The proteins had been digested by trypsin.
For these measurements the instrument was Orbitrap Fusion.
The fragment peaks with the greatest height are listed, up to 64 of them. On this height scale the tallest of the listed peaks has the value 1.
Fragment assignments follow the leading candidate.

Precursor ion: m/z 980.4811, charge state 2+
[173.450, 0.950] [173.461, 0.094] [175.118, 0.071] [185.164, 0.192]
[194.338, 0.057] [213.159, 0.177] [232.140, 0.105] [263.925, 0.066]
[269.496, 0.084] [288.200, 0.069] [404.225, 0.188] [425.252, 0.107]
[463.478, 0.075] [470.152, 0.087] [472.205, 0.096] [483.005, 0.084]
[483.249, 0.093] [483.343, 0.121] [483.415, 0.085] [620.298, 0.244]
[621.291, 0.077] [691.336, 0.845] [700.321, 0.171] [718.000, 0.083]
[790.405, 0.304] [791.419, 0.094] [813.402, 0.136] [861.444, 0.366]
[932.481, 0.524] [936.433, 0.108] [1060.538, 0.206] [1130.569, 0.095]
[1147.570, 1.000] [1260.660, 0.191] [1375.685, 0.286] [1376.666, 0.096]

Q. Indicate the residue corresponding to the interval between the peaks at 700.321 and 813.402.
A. The residue matching the gap of 113.081 is leucine or isoleucine (L/I), residue mass 113.084.

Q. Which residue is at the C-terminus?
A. Arginine (R).

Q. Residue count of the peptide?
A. 19 amino acid residues.

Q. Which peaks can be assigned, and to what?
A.
y1 +R: 175.118
y2 +G: 232.140
y4 +TA: 404.225
y6 +SE: 620.298
y7 +A: 691.336
y8 +V: 790.405
y9 +A: 861.444
y10 +A: 932.481
y11 +Q: 1060.538
y12 +S: 1147.570
y13 +I: 1260.660
y14 +D: 1375.685
b2 +VL: 213.159
b6: 700.321
b7 +I: 813.402
a2: 185.164
internal-DQDI: 472.205

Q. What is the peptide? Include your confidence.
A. VLEDQDISQAAVASETAGR
Match probability: 99%